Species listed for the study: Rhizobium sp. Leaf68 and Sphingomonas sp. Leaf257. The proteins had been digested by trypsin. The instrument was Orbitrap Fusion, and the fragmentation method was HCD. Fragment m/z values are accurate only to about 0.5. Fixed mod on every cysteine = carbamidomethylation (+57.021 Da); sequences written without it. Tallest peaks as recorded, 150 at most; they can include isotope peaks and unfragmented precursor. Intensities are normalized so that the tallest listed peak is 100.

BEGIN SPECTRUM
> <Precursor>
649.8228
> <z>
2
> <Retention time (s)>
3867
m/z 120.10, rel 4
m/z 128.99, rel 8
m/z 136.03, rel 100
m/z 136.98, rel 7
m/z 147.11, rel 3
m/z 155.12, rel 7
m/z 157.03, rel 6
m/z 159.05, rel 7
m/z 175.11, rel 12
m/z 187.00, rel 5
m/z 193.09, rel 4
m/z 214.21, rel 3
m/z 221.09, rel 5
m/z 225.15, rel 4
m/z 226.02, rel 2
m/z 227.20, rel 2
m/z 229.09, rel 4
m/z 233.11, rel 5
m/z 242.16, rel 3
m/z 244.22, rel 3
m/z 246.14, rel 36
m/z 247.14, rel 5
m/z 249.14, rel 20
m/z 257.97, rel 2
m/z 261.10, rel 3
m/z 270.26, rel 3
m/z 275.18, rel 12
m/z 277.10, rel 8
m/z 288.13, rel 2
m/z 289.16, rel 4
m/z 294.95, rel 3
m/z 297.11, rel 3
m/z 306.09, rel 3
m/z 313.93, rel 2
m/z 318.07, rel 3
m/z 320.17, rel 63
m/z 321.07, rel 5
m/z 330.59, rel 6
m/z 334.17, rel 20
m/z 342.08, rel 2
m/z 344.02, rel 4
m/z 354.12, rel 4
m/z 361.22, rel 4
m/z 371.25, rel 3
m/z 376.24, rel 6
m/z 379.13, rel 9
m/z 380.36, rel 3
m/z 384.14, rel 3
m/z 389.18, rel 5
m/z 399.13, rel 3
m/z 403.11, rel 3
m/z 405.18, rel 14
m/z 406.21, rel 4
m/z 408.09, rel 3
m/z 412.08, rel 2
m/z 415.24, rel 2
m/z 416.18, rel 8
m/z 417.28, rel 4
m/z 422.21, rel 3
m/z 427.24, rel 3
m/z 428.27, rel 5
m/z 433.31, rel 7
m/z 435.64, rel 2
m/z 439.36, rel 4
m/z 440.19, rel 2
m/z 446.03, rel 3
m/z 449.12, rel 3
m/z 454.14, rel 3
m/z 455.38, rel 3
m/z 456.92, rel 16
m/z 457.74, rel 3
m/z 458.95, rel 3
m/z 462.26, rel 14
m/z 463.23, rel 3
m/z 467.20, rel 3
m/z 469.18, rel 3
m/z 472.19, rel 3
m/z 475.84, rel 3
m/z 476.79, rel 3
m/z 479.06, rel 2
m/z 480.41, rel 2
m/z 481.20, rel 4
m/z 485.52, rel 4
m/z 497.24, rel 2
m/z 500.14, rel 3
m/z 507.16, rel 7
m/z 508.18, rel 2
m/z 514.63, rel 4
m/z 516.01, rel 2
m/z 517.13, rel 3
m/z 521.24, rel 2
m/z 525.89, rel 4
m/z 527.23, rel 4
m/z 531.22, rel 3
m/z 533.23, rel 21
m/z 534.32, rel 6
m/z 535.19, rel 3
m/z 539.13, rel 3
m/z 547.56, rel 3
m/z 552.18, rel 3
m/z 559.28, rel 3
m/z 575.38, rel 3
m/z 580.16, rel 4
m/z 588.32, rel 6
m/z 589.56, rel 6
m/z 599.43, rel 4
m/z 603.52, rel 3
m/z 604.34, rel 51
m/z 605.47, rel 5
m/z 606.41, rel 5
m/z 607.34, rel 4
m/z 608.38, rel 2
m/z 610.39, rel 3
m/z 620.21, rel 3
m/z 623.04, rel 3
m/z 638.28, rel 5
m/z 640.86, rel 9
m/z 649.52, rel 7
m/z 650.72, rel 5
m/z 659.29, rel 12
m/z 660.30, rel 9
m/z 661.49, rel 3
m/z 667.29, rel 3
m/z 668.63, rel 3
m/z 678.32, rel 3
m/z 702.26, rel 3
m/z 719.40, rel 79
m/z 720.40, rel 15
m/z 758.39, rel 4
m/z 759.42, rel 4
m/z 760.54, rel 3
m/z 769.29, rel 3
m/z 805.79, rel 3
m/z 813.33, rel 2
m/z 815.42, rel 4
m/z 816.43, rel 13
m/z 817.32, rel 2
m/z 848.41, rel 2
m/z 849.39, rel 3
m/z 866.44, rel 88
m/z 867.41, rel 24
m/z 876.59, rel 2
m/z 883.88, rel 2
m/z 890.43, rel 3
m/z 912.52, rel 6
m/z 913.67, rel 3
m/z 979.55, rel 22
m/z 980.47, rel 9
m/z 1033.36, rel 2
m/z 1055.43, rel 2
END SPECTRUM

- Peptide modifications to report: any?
  No modification to report.

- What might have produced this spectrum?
  VGYLFDAATDAR (confident)

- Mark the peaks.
  175.11 → y1
246.14 → y2
361.22 → y3
462.26 → y4
533.23 → y5
604.34 → y6
719.40 → y7
866.44 → y8
979.55 → y9
320.17 → b3
433.31 → b4
848.41 → y8-H2O
415.24 → b4-H2O
405.18 → a4
640.86 → precursor-H2O 2+
120.10 → F immonium
136.03 → Y immonium
463.23 → y4 M+1
534.32 → y5 M+1
605.47 → y6 M+1
720.40 → y7 M+1
867.41 → y8 M+1
980.47 → y9 M+1

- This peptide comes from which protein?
  Uncharacterized protein (NS319_07375, A0A147I070, Sphingomonas sanguinis), residues 107 to 118; number of other genes with the same peptide: 4.